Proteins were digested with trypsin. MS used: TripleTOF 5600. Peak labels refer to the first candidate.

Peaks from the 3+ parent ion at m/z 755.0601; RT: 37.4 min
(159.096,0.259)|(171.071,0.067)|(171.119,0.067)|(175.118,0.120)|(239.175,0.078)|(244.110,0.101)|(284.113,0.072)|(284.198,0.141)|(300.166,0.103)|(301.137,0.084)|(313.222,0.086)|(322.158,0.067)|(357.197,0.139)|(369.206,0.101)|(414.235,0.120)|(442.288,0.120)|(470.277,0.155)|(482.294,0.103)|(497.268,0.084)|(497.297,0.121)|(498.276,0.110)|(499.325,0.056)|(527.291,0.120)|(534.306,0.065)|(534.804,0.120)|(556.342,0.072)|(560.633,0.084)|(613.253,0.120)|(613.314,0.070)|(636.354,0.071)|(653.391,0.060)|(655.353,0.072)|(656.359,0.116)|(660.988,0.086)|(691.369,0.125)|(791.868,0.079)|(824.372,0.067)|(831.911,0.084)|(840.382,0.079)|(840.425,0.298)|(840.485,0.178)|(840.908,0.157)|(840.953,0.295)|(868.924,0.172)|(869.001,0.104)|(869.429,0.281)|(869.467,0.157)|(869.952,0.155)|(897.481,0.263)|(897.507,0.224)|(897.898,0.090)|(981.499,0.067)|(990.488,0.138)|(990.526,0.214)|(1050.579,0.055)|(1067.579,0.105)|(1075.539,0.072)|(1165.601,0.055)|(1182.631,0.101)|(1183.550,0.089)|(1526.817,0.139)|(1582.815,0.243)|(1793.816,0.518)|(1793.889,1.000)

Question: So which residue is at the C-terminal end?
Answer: It is arginine (R).

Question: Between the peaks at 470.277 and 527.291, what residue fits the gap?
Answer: gap=57.014; residue=glycine (G); residue mass=57.021

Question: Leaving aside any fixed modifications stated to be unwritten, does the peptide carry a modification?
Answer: Negative.

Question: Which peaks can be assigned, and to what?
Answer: 171.119 b2, 175.118 y1, 244.110 internal WG, 284.198 b3, 300.166 internal LW, 357.197 internal GLW, 442.288 a4, 470.277 b4, 497.297 y4, 527.291 b5, 534.306 y9++, 636.354 y5-NH3, 653.391 y5, 691.369 y12++, 831.911 y16-NH3++, 840.425 y16++, 868.924 y17++, 869.429 y17++ M+1, 897.481 y18++, 981.499 y19-H2O++, 990.488 y19++, 1050.579 y9-NH3, 1067.579 y9, 1075.539 y21++, 1165.601 y10-NH3, 1182.631 y10, 1582.815 y15, 1793.889 y18

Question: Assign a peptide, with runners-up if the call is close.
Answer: {"IGLWGGPGGSAQDITAERPPQR": "99%"}